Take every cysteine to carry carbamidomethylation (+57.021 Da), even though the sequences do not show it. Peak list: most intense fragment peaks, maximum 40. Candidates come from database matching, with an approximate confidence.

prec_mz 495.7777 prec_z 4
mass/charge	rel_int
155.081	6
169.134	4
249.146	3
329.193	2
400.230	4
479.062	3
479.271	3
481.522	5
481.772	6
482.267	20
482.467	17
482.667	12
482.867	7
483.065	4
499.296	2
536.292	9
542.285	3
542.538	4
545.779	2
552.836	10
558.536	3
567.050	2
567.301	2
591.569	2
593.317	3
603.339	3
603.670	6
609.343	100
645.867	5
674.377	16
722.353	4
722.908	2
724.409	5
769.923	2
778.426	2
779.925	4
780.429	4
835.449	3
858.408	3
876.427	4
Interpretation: GPPR[+14.0157]GGPGGELPR[+14.0157]GPAGLGPR
How sure: fairly confident
Competing matches: n/a
Bonds covered: 11 of 20
Protein match: Eukaryotic translation initiation factor 4 gamma 1 (EIF4G1, Q04637)
Location: 682-702
Organism: Homo sapiens
Order not fixed by the main ion series: P3-R4, G9-E10, L11-R13, G14-A16, G17-L18, G19-R21
Peak assignments:
  329.193 y3
  499.296 y5
  724.409 y8
  552.836 y11 2+
  645.867 y13 2+
  674.377 y14 2+
  722.908 y15 2+
  482.267 y15 3+
  779.925 y17 2+
  609.343 y19 3+
  481.522 y20 4+
  155.081 b2
  479.271 b5
  536.292 b6
  876.427 b10
  481.772 y20 4+ iso1
  780.429 y17 2+ iso1

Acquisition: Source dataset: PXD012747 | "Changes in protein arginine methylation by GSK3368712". Sample organism: Homo sapiens. The proteins had been digested by trypsin. Fragmentation used: HCD.